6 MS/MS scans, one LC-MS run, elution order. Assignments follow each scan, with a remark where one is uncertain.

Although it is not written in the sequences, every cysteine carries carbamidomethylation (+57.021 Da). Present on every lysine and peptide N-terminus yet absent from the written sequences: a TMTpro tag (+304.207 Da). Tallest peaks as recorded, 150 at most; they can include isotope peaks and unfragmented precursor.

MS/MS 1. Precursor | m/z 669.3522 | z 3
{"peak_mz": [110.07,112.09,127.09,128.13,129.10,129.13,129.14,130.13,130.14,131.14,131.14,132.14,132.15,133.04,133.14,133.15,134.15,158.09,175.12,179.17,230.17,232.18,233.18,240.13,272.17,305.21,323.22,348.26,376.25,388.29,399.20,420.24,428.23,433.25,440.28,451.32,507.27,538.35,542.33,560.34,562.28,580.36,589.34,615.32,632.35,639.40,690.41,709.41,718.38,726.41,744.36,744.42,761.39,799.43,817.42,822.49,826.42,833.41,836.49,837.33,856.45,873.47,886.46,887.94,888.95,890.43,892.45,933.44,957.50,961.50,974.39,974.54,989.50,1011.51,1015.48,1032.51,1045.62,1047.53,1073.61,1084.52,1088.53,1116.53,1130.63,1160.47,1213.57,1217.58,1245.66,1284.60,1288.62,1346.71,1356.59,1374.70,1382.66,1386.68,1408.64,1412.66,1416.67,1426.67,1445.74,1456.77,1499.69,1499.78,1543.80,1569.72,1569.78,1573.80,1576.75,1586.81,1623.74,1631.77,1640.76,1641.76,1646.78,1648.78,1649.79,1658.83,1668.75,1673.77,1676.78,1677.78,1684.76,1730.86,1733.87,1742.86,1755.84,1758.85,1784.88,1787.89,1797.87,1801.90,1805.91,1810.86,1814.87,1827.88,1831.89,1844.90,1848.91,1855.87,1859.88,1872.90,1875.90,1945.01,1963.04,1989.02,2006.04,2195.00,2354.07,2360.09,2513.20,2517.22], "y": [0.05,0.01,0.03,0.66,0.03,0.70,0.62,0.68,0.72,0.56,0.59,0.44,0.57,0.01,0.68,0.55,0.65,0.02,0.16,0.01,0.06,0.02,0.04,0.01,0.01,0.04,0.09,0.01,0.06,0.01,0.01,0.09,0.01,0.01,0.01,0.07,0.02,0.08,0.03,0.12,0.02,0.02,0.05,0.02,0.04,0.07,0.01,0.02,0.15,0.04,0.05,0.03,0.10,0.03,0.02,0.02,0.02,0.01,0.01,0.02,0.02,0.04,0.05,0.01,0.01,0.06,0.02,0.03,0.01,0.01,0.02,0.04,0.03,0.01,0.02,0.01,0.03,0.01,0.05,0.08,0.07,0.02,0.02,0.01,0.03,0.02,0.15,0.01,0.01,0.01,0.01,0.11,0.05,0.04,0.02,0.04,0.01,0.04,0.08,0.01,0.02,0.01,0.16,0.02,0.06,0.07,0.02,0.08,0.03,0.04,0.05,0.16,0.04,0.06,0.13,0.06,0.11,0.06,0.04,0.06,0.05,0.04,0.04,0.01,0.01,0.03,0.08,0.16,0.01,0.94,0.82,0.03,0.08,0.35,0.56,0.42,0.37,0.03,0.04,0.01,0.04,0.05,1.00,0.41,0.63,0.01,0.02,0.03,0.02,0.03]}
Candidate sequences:
#1 APSPSESSASCTSK via the M+2 peak (confidence 90%)
Formula: C70[13C]14H140N18[15N]4O31S | Order not fixed by the main ion series: P2-S3, P4-S5
What each peak is: 130.14 is reporter, 129.13 is reporter, 130.13 is reporter, 133.14 is reporter, 128.13 is reporter, 134.15 is reporter, 129.14 is reporter, 131.14 is reporter, 132.15 is reporter, 131.14 is reporter, 133.15 is reporter, 132.14 is reporter, 560.34 is b3, 538.35 is y2, 639.40 is y3, 451.32 is y1, 376.25 is b1, 886.46 is y5, 1426.67 is y11-H2O, 726.41 is b5-H2O, 305.21 is whole tag, 873.47 is b6, 799.43 is y4, 744.42 is b5, 542.33 is b3-H2O, 1047.53 is b8, 957.50 is y6, 348.26 is a1, 133.04 is C(cam) immonium

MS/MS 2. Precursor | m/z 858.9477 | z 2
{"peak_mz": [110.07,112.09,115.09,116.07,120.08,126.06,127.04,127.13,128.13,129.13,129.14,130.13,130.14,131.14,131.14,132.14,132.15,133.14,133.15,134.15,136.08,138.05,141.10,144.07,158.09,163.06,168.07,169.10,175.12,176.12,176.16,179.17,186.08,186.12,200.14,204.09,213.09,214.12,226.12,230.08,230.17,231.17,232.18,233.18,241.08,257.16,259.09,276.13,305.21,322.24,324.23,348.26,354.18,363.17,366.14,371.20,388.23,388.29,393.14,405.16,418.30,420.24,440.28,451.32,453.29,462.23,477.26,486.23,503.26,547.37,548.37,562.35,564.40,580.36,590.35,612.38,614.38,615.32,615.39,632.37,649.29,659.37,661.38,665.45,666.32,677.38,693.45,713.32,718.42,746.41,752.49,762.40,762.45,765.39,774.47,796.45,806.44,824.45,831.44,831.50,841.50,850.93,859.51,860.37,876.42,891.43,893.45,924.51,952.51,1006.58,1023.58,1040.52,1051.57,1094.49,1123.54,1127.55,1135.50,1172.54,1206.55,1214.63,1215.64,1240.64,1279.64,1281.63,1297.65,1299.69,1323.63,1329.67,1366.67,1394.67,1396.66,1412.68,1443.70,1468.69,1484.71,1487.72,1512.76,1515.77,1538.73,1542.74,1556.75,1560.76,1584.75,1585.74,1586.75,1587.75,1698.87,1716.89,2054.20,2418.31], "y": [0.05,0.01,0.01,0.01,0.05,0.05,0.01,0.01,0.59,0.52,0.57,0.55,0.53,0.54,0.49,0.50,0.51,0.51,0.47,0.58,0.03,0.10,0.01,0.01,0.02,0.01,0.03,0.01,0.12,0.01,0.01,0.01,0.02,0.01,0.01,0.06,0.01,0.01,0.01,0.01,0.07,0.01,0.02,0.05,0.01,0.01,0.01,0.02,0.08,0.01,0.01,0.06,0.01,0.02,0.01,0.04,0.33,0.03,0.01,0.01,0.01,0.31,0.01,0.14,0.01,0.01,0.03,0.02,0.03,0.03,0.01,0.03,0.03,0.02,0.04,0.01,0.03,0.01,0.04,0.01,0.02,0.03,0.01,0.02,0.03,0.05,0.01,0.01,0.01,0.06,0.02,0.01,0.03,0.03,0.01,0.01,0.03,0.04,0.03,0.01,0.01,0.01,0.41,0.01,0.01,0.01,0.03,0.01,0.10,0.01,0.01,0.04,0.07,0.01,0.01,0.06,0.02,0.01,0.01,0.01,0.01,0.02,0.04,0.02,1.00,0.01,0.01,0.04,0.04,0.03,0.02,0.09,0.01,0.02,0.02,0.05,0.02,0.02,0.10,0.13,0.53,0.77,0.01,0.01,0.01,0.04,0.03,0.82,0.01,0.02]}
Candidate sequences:
#1 N[+0.9840]GISFQVYDNVR (confidence 99%)
Formula: C70[13C]7H118N18[15N]2O24 | Precursor error: +0.3 ppm | Protein: Hydroxyacid-oxoacid transhydrogenase, mitochondrial (Adhfe1, Q4QQW3) | Organism: Rattus norvegicus | Order not fixed by the main ion series: none
What each peak is: 1297.65 is y11, 1716.89 is precursor, 128.13 is reporter, 134.15 is reporter, 129.14 is reporter, 130.13 is reporter, 131.14 is reporter, 130.14 is reporter, 129.13 is reporter, 132.15 is reporter, 133.14 is reporter, 132.14 is reporter, 131.14 is reporter, 133.15 is reporter, 388.23 is y3, 420.24 is b1, 175.12 is y1, 952.51 is b6, 305.21 is whole tag, 1051.57 is b7, 1127.55 is y9, 677.38 is b4, 120.08 is F immonium, 824.45 is b5, 1329.67 is b9, 590.35 is b3, 371.20 is y3-NH3, 1040.52 is y8, 1279.64 is y11-H2O, 893.45 is y7, 136.08 is Y immonium, 806.44 is b5-H2O, 477.26 is b2, 562.35 is a3, 659.37 is b4-H2O, 666.32 is y5, 503.26 is y4, 765.39 is y6, 1240.64 is y10, 486.23 is y4-NH3, 649.29 is y5-NH3, 363.17 is int SFQ, 158.09 is y1-NH3, 393.14 is int YDN, 876.42 is y7-NH3, 924.51 is a6, 1443.70 is b10, 796.45 is a5, 257.16 is y2-NH3, 127.13 is reporter, 1023.58 is a7, 1214.63 is b8, 112.09 is R-NH3 immonium, 462.23 is int SFQV, 176.12 is y1 M+1

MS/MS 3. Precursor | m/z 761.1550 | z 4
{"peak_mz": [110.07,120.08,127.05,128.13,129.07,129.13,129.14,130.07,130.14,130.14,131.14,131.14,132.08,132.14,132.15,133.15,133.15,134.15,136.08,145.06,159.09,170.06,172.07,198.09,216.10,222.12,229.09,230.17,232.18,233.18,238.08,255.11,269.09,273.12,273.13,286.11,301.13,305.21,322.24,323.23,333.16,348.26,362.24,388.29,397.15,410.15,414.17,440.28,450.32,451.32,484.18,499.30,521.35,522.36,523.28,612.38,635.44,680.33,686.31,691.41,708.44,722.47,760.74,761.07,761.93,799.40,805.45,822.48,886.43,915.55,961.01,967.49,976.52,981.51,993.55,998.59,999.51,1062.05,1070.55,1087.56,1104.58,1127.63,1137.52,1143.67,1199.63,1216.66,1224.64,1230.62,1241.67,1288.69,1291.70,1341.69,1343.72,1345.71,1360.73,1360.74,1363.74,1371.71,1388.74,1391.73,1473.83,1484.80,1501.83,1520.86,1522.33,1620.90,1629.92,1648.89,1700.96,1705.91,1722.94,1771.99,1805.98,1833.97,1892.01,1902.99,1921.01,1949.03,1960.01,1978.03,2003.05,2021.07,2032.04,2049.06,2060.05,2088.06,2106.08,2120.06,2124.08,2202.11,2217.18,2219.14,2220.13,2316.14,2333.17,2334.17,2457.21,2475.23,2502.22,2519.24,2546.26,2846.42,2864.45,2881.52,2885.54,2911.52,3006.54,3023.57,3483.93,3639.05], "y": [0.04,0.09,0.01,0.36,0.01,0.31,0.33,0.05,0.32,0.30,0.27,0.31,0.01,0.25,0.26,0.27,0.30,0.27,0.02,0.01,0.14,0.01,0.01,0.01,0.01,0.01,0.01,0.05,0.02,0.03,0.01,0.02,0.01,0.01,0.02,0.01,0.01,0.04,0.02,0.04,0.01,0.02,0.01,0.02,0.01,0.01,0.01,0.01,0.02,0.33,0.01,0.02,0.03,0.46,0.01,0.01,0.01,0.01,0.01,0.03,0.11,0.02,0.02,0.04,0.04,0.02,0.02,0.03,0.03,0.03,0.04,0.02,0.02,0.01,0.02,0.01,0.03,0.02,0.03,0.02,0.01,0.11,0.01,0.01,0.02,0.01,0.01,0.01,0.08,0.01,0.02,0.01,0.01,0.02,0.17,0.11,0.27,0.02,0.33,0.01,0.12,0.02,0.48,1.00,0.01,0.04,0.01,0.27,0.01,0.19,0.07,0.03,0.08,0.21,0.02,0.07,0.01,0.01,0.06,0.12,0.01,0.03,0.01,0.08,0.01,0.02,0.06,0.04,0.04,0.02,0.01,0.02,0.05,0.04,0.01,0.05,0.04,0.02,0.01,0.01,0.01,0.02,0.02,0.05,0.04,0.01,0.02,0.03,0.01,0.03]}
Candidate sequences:
#1 GHLFRPDNFIFGQSGAGNNWAK (confidence 99%)
Formula: C127[13C]14H207N35[15N]4O36 | Precursor error: -0.3 ppm | Protein: Tubulin beta-3 chain (Tubb3, Q4QRB4) | Organism: Rattus norvegicus | Order not fixed by the main ion series: F4-R5, P6-D7
What each peak is: 1501.83 is b10, 522.36 is y2, 128.13 is reporter, 129.14 is reporter, 1388.74 is b9, 451.32 is y1, 130.14 is reporter, 129.13 is reporter, 131.14 is reporter, 130.14 is reporter, 133.15 is reporter, 1648.89 is b11, 131.14 is reporter, 134.15 is reporter, 133.15 is reporter, 132.15 is reporter, 132.14 is reporter, 1833.97 is b13, 1705.91 is b12, 159.09 is W immonium, 1473.83 is a10, 1978.03 is b15, 708.44 is y3, 1127.63 is b7, 1360.74 is a9, 120.08 is F immonium, 1805.98 is a13, 2049.06 is b16, 1241.67 is b8, 1902.99 is b14-H2O, 2106.08 is b17, 1960.01 is b15-H2O, 2334.17 is b19, 2220.13 is b18, 305.21 is whole tag, 961.01 is b14++, 1620.90 is a11, 110.07 is H immonium, 2316.14 is b19-H2O, 2021.07 is a16, 915.55 is b5, 691.41 is y3-NH3, 822.48 is y4, 2202.11 is b18-H2O, 1371.71 is b9-NH3, 1484.80 is b10-NH3, 499.30 is b2, 273.13 is int NW-CO, 976.52 is y6-NH3, 2088.06 is b17-H2O, 255.11 is int GQS-H2O, 805.45 is y4-NH3, 993.55 is y6, 129.07 is int GA, 172.07 is int GN, 229.09 is int NN, 612.38 is b3, 333.16 is int FGQ, 216.10 is int QS, 2502.22 is b20-H2O, 273.12 is int GQS, 1921.01 is b14, 1104.58 is y8-NH3, 362.24 is b1, 301.13 is int NW, 198.09 is int QS-H2O, 2032.04 is b16-NH3, 145.06 is int SG, 1224.64 is b8-NH3, 286.11 is int GNN, 127.05 is int SG-H2O

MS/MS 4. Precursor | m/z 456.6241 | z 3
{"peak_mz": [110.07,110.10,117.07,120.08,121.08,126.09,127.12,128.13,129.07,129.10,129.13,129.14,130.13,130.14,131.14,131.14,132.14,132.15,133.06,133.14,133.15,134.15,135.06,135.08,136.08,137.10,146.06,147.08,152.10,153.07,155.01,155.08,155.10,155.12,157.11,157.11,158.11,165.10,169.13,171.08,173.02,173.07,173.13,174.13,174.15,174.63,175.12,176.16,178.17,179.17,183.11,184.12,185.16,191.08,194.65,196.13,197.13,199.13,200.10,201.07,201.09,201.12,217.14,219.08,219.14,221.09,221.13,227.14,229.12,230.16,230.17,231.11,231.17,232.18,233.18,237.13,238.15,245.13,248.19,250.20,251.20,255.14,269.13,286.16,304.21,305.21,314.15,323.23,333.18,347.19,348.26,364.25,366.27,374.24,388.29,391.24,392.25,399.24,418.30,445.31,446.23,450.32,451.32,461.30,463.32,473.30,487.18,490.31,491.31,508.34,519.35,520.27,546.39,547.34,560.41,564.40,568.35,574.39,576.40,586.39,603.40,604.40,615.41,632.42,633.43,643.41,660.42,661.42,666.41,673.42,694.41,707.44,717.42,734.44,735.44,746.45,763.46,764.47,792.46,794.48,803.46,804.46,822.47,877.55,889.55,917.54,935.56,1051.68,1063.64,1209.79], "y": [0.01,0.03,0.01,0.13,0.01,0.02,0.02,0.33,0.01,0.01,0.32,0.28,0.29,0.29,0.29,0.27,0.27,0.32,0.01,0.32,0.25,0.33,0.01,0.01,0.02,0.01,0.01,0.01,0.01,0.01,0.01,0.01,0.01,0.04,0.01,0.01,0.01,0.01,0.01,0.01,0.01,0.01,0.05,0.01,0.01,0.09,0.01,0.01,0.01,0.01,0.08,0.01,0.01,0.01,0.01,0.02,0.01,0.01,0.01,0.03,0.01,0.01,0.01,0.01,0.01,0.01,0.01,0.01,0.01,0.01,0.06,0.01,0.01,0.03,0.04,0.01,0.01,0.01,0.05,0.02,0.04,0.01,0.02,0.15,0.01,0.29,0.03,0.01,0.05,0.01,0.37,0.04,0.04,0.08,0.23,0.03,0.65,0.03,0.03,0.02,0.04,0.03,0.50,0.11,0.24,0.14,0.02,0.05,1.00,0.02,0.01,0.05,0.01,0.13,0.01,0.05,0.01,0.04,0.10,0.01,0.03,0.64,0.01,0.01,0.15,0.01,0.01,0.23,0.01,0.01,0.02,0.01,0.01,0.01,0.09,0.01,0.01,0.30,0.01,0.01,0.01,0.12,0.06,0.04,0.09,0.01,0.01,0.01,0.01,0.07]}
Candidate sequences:
#1 SVLMS[-18.0106]LK (confidence 85%)
#2 other (confidence 15%)
Formula: C50[13C]14H112N10[15N]4O15S | Precursor error: +0.1 ppm | Protein: Clathrin light chain B (Cltb, P08082) | Organism: Rattus norvegicus | Order not fixed by the main ion series: none
What each peak is: 491.31 is b2, 392.25 is b1, 604.40 is b3, 451.32 is y1, 134.15 is reporter, 128.13 is reporter, 129.13 is reporter, 133.14 is reporter, 132.15 is reporter, 764.47 is y4, 305.21 is whole tag, 131.14 is reporter, 130.14 is reporter, 130.13 is reporter, 129.14 is reporter, 131.14 is reporter, 132.14 is reporter, 133.15 is reporter, 463.32 is a2, 633.43 is y3, 473.30 is b2-H2O, 804.46 is b5, 576.40 is a3, 735.44 is b4, 889.55 is a6, 183.11 is int S[-18.0106]L, 564.40 is y2, 155.12 is int S[-18.0106]L-CO, 364.25 is a1, 877.55 is y5, 314.15 is int LMS[-18.0106], 201.07 is int MS[-18.0106], 127.12 is reporter, 546.39 is y2-H2O, 615.41 is y3-H2O, 746.45 is y4-H2O, 217.14 is int LM-CO, 707.44 is a4, 173.07 is int MS[-18.0106]-CO, 586.39 is b3-H2O, 245.13 is int LM, 917.54 is b6, 184.12 is int S[-18.0106]L M+1, 165.10 is int S[-18.0106]L-H2O

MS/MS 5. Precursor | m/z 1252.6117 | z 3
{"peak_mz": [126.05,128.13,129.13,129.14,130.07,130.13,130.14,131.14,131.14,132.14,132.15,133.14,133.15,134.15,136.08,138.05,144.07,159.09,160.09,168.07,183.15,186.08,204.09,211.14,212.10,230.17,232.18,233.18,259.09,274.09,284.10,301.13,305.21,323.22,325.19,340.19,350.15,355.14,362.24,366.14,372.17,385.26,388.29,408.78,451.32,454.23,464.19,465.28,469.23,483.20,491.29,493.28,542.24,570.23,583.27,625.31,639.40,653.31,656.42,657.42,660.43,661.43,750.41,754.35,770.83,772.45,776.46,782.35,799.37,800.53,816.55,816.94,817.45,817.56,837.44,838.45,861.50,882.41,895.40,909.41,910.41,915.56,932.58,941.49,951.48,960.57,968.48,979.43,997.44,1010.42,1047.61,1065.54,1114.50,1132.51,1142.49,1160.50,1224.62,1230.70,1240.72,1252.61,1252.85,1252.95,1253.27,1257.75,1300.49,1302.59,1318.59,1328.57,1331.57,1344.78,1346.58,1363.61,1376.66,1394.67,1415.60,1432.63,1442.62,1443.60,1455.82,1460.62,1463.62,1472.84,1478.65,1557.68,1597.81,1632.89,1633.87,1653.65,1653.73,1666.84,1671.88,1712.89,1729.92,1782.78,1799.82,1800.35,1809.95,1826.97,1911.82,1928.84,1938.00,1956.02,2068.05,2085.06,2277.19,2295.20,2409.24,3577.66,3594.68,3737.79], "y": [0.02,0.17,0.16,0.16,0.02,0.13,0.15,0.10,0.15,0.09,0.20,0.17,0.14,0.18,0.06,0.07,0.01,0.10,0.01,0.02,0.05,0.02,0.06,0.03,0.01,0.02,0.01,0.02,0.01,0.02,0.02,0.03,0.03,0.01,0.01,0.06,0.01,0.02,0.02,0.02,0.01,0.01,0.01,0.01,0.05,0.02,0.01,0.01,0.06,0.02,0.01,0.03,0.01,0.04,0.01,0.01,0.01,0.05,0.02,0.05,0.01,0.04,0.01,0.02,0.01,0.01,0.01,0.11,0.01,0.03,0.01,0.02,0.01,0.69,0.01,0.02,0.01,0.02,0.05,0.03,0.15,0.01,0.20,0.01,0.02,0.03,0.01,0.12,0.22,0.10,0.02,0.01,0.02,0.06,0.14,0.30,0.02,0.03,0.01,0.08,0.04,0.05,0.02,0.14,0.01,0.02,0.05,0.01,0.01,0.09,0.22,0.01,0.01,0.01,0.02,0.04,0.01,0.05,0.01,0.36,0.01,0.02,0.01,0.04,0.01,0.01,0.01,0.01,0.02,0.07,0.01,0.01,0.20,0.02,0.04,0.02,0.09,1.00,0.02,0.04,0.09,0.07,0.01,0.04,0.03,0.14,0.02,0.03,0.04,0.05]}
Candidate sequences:
#1 GMCEQSYWNPLEEPPCQSPLDDPLRK via the M+1 peak (confidence 99%)
Formula: C151[13C]14H254N38[15N]4O51S3 | Protein: Tetratricopeptide repeat protein 7B (Ttc7b, A0A8I6A7F1) | Organism: Rattus norvegicus | Order not fixed by the main ion series: P19-L20, P23-R25
What each peak is: 1826.97 is y13, 817.56 is y4, 1460.62 is b9, 1160.50 is b7, 997.44 is b6, 1346.58 is b8, 932.58 is y5, 1729.92 is y12, 132.15 is reporter, 134.15 is reporter, 128.13 is reporter, 133.14 is reporter, 129.14 is reporter, 129.13 is reporter, 130.14 is reporter, 131.14 is reporter, 910.41 is b5, 2295.20 is y17, 133.15 is reporter, 1257.75 is y8, 1142.49 is b7-H2O, 130.13 is reporter, 979.43 is b6-H2O, 782.35 is b4, 131.14 is reporter, 159.09 is W immonium, 132.14 is reporter, 1809.95 is y13-NH3, 1344.78 is y9, 1938.00 is y14-H2O, 1956.02 is y14, 1132.51 is a7, 136.08 is Y immonium, 340.19 is int PLE, 469.23 is int PLEE, 1318.59 is a8, 653.31 is b3, 183.15 is int PL-CO, 1443.60 is b9-NH3, 451.32 is y1, 2085.06 is y15, 1432.63 is a9, 1557.68 is b10, 1928.84 is b13, 570.23 is int PPCQS, 493.28 is b2, 800.53 is y4-NH3, 211.14 is int PL, 2277.19 is y17-H2O, 305.21 is whole tag, 301.13 is int WN, 483.20 is int PPCQ, 1472.84 is y10, 882.41 is a5, 362.24 is b1, 1653.73 is b11-NH3, 1782.78 is b12-NH3, 1911.82 is b13-NH3, 355.14 is int PPC, 816.94 is y11++, 1047.61 is y6, 754.35 is a4, 454.23 is int NPLE, 2409.24 is y18, 915.56 is y5-NH3, 325.19 is int NPL, 625.31 is a3, 2068.05 is y15-NH3, 160.09 is W immonium M+1, 1455.82 is y10-NH3, 259.09 is int EE, 464.19 is int YWN, 1240.72 is y8-NH3, 1712.89 is y12-NH3, 350.15 is int YW, 1442.62 is b9-H2O, 1328.57 is b8-H2O, 465.28 is a2, 212.10 is int NP

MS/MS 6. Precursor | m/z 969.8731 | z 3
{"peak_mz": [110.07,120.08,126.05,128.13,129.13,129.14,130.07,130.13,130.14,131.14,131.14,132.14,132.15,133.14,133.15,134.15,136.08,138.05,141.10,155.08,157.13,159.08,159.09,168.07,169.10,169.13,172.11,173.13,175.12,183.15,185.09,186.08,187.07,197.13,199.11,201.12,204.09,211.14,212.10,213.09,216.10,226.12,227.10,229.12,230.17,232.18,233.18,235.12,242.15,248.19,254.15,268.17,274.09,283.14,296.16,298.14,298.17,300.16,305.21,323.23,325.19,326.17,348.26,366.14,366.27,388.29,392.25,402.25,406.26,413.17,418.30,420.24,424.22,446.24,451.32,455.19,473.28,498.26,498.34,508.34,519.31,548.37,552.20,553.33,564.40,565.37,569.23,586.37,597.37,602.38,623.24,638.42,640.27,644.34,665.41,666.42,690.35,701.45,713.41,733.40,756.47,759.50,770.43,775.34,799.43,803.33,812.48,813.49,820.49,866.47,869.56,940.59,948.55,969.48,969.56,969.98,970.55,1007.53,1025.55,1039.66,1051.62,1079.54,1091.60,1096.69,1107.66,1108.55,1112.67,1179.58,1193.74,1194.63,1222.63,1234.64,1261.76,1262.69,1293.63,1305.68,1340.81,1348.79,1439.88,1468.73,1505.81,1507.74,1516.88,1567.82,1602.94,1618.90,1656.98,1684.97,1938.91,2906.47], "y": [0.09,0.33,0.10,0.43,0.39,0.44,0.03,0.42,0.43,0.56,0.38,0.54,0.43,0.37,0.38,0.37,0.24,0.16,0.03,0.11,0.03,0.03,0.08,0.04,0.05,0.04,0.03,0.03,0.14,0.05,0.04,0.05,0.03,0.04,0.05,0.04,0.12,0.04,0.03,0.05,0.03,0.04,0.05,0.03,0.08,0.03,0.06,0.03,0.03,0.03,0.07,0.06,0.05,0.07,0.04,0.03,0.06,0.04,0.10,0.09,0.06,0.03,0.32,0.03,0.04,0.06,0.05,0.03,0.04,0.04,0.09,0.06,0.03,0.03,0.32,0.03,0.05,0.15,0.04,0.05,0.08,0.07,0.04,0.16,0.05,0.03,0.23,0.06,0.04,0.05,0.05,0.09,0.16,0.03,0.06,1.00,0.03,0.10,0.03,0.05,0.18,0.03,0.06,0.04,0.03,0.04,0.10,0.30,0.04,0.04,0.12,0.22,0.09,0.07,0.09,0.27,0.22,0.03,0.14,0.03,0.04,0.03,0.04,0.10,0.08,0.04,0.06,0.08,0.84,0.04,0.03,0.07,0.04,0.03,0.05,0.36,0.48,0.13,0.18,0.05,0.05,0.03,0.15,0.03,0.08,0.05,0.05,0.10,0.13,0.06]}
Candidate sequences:
#1 TFIPGQGN[+0.9840]NAYVFPGVALGIIAGGIR (confidence 55%)
#2 TFIPGQGNN[+0.9840]AYVFPGVALGIIAGGIR (confidence 45%)
What each peak is (top candidate): 666.42 is b3, 1193.74 is y13, 131.14 is reporter, 132.14 is reporter, 1340.81 is y14, 129.14 is reporter, 130.14 is reporter, 128.13 is reporter, 132.15 is reporter, 130.13 is reporter, 129.13 is reporter, 131.14 is reporter, 133.15 is reporter, 133.14 is reporter, 134.15 is reporter, 1305.68 is b10, 120.08 is F immonium, 136.08 is Y immonium, 569.23 is int PGQGN[+0.9840]N, 940.59 is y10, 756.47 is y8, 1439.88 is y15, 553.33 is b2, 175.12 is y1, 869.56 is y9, 155.08 is int PG, 305.21 is whole tag, 1096.69 is y12, 638.42 is a3, 948.55 is b6, 1602.94 is y16, 283.14 is int PGQ, 1234.64 is b9, 254.15 is int PGV, 268.17 is int IPG, 325.19 is int PGVA, 586.37 is y6, 1468.73 is b11, 183.15 is int IP-CO, 473.28 is y5, 597.37 is y13++, 820.49 is b5, 406.26 is b1, 211.14 is int IP, 402.25 is y4, 455.19 is int PGQGN[+0.9840], 1039.66 is y11, 242.15 is int ALG, 1567.82 is b12

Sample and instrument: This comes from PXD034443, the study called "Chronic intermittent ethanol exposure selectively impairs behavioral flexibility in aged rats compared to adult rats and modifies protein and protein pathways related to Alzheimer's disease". Sample source (organism): Rattus norvegicus. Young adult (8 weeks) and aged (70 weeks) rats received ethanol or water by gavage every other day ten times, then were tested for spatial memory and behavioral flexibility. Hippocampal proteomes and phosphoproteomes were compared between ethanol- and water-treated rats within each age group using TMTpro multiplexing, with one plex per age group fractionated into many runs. Experimental condition: material: hippocampus; time: aged (70 weeks old at start); tmt mix: ethanol gavage and water gavage rats; fraction: 22. The protease used was trypsin. The spectra were recorded on Q Exactive HF.